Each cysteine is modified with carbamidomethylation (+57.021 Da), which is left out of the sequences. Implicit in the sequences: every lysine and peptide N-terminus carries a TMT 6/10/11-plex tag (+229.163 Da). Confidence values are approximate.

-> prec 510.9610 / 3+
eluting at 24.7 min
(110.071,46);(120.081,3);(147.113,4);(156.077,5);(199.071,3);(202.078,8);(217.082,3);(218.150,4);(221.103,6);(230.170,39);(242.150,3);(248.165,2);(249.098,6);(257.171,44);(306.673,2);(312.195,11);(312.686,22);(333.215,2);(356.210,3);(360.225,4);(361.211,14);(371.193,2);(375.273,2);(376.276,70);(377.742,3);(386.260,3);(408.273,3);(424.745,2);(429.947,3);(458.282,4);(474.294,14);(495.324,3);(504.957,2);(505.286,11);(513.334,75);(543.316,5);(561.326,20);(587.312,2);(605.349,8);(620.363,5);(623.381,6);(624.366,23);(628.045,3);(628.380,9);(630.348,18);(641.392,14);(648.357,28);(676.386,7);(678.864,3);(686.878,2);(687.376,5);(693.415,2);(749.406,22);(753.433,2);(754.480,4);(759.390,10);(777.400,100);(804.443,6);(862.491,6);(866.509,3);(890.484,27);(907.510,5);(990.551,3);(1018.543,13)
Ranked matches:
1) MLSSELQHK, confident
Theoretical neutral mass: 1529.8641 Da; Explained intensity: 83%; Cleavages seen: 8 of 8; Protein match: Nicotinate-nucleotide--dimethylbenzimidazole phosphoribosyltransferase (cobT, A0A411DQP3); Residues whose order the peaks leave open: none
Annotation:
(110.071,46) "imm(H)";(120.081,3) "?";(147.113,4) "?";(156.077,5) "?";(199.071,3) "int. SE-H2O";(202.078,8) "?";(217.082,3) "int. SE";(218.150,4) "?";(221.103,6) "?";(230.170,39) "whole tag";(242.150,3) "int. LQ";(248.165,2) "?";(249.098,6) "?";(257.171,44) "y2++";(306.673,2) "?";(312.195,11) "?";(312.686,22) "y3-NH3++";(333.215,2) "a1";(356.210,3) "?";(360.225,4) "?";(361.211,14) "b1";(371.193,2) "int. ELQ";(375.273,2) "?";(376.276,70) "y1";(377.742,3) "y4++";(386.260,3) "?";(408.273,3) "?";(424.745,2) "?";(429.947,3) "?";(458.282,4) "?";(474.294,14) "b2";(495.324,3) "y2-H2O";(504.957,2) "parent-H2O+++";(505.286,11) "parent-NH3+++";(513.334,75) "y2";(543.316,5) "b3-H2O";(561.326,20) "b3";(587.312,2) "?";(605.349,8) "?";(620.363,5) "a4";(623.381,6) "y3-H2O";(624.366,23) "y3-NH3";(628.045,3) "?";(628.380,9) "?";(630.348,18) "b4-H2O";(641.392,14) "y3";(648.357,28) "b4";(676.386,7) "?";(678.864,3) "?";(686.878,2) "?";(687.376,5) "?";(693.415,2) "?";(749.406,22) "a5";(753.433,2) "?";(754.480,4) "y4";(759.390,10) "b5-H2O";(777.400,100) "b5";(804.443,6) "?";(862.491,6) "a6";(866.509,3) "?";(890.484,27) "b6";(907.510,5) "?";(990.551,3) "a7";(1018.543,13) "b7"

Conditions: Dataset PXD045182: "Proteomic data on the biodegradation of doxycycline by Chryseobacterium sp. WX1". Organism of origin: Chryseobacterium sp. P567. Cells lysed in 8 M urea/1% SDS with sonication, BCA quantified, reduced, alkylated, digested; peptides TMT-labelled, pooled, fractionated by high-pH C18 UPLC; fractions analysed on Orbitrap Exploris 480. Conditions of this sample: strain: WX1; material: cells; time: 24 h; medium: doxycycline degradation medium. The protease here was trypsin. Data were collected with HCD fragmentation on Orbitrap Exploris 480.